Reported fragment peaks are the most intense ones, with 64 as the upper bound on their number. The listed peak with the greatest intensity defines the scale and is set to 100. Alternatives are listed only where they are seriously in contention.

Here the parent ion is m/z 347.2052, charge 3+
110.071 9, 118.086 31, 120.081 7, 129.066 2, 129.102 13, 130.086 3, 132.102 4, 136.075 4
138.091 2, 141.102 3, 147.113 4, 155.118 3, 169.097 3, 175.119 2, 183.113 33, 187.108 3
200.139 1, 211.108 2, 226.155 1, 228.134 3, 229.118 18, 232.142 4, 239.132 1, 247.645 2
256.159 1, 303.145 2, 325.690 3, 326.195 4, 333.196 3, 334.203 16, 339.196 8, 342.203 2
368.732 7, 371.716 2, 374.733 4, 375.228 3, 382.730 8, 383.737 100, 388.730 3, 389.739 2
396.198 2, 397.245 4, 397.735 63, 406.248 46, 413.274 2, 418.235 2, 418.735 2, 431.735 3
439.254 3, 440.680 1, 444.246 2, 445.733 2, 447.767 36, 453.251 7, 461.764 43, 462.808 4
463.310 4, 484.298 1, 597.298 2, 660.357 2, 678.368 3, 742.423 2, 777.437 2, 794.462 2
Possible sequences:
1) RTRPPSVQV: fairly confident
Modifications: none
Molecular formula: C44H78N16O13
Precursor mass error: +0.3 ppm
Share of listed intensity explained: 33%
Bond coverage: 3 of 8
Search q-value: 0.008
Neutral mass: 1038.594 Da
Residues whose order the peaks leave open: R1-P4, P5-V7
Fragment matches:
397.735	b7(2+)
461.764	b8(2+)
118.086	y1
229.118	y2-NH3
339.196	b6-H2O(2+)
453.251	b8-NH3(2+)
388.730	b7-H2O(2+)
678.368	b6-NH3
228.134	y2-H2O
247.645	b4-NH3(2+)
794.462	b7
777.437	b7-NH3
256.159	b4(2+)

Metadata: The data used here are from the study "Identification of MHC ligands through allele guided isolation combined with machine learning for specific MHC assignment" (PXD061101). The material is from Homo sapiens. Recorded for this sample: strain: LP-1; material: cell line MHC class I immunopeptides; extract: 20% acetonitrile C18 elution. The peptides were not produced by a protease digestion step. Mass spectrometer Q Exactive, fragmentation HCD.